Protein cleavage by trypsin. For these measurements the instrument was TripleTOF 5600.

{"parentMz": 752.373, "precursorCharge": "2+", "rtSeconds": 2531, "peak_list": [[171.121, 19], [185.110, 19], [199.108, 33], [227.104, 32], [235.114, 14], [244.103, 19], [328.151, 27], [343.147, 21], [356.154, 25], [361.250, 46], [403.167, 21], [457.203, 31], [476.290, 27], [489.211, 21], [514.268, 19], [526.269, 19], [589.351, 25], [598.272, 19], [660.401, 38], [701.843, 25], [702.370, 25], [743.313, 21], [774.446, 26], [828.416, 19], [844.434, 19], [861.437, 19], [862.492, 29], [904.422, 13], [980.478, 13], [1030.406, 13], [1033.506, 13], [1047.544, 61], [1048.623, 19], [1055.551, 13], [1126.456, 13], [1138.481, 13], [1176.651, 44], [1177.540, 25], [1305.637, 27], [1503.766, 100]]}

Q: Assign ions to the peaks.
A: 361.25 [y3 +TLK]; 476.29 [y4 +D]; 589.35 [y5 +L]; 660.40 [y6 +A]; 774.45 [y7 +N]; 861.44 [y8 +S]; 1047.54 [y9 +W]; 1305.64 [y11 +EE]; 701.84 [y12(2+) +P]; 199.11 [b2 +TP]; 328.15 [b3 +E]; 457.20 [b4 +E]; 844.43 [y8-NH3]; 1126.46 [b10-NH3]; 227.10 [PE internal]; 403.17 [EWS internal]

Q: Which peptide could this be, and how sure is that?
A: TPEEWSNALDTLK
Match probability: 0.99
Lower-ranked matches: n/a

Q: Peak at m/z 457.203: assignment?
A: It is b4 at m/z 457.203: the first 4 residues (TPEE), charge 1+.

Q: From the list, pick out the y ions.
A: y3, y4, y5, y6, y7, y8, y9, y11 and y12.